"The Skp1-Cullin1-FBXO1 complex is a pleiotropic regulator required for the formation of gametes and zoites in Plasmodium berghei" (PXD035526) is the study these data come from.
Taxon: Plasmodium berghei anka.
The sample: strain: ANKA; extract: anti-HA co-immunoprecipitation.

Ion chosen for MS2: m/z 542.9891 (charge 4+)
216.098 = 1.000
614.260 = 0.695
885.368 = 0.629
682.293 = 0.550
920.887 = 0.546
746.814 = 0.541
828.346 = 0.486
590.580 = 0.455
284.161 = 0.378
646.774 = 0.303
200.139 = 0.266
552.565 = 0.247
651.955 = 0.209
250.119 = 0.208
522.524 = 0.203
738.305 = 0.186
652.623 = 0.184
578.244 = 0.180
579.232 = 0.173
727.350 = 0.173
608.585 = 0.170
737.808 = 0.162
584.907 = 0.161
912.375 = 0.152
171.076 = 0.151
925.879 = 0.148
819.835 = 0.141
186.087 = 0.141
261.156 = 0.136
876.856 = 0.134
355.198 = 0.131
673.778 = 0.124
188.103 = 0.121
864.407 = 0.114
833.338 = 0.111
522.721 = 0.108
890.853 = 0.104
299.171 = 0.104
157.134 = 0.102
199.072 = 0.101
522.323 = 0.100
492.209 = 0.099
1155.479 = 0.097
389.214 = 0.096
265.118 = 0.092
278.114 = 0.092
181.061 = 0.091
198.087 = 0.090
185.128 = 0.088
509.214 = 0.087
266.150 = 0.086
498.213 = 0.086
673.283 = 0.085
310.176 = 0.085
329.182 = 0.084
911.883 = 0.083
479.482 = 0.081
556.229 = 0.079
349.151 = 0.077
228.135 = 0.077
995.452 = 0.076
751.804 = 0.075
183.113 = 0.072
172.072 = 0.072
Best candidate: TNIANYEAHC(cam)MHSNHQNK
Match probability: 99%
Next best: n/a
Error: -0.1 ppm
Explained intensity: 75%
Bond coverage: 13 of 17
Measured neutral mass: 2167.927 Da
Peak annotations:
int IA-28: 157.13
int IA: 185.13
int AN: 186.09
a2: 188.10
b2-18: 198.09
b2-17: 199.07
int NI-28: 200.14
b2: 216.10
int NI: 228.14
int NY-28: 250.12
y2: 261.16
int NY: 278.11
int NIA: 299.17
b3: 329.18
int ANY: 349.15
y3: 389.21
y13^3+: 552.57
y9^2+: 578.24
y14^3+: 590.58
y15^3+: 614.26
y10^2+: 646.77
y16^3+: 651.96
y11-18^2+: 673.28
y11-17^2+: 673.78
y11^2+: 682.29
y6: 727.35
y12-18^2+: 737.81
y12-17^2+: 738.31
y12^2+: 746.81
y13-17^2+: 819.84
y13^2+: 828.35
y7: 864.41
y14-17^2+: 876.86
y14^2+: 885.37
y15-18^2+: 911.88
y15-17^2+: 912.38
y15^2+: 920.89
y8: 995.45
y9: 1155.48